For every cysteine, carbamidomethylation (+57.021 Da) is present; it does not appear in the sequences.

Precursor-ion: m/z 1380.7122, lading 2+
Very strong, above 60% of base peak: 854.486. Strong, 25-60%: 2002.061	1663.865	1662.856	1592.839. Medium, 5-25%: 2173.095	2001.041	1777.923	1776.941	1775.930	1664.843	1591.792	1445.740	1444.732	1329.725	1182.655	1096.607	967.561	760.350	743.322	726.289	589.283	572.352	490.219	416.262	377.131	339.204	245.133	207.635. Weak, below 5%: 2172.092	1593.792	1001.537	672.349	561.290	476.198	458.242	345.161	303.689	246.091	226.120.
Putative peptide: IMMNVGNPQLAFDFSQLPNAGVGLAR (99%)
Formula: C122H194N34O35S2 | Monoisotopic mass: 2759.3887 Da | Error: +7.6 ppm | Explained intensity: 69% | Bond coverage: 14 of 25 | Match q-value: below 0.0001 | Neutral mass: 2759.410 Da | Residues whose order the peaks leave open: I1-M2, M3-N4, G6-N7, P8-Q9, S15-Q16, P18-A20, G21-V22, G23-R26
Interpreted peaks: 226.120 internal PQ, 245.133 b(2), 246.091 internal MN, 339.204 internal PQL, 345.161 internal MNV, 377.131 internal MMN, 416.262 y(4), 476.198 internal MMNV, 490.219 b(4), 561.290 a(5), 572.352 y(6), 589.283 b(5), 743.322 b(7)-NH3, 760.350 b(7), 854.486 y(9), 967.561 y(10), 1182.655 y(12), 1329.725 y(13), 1444.732 y(14), 1445.740 y(14) M+1, 1591.792 y(15), 1662.856 y(16), 1663.865 y(16) M+1, 1775.930 y(17), 2001.041 y(19), 2172.092 y(21)

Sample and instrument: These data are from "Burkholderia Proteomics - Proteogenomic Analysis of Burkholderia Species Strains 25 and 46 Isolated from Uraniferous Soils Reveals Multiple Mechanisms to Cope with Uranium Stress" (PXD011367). Sample source (organism): Burkholderia sp. H5.7(2011). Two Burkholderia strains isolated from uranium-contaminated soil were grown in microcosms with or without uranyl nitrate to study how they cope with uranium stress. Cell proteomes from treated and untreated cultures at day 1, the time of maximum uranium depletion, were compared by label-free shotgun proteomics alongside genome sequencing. Sample details: strain: SRS-46; genome: SAMN08567954; material: cells; treatment: untreated (no uranium); dose: 0 µM uranium; time: 1 day; medium: 4 M medium with 0.04% yeast extract. Cleaved with trypsin. The measurements were made on Q Exactive.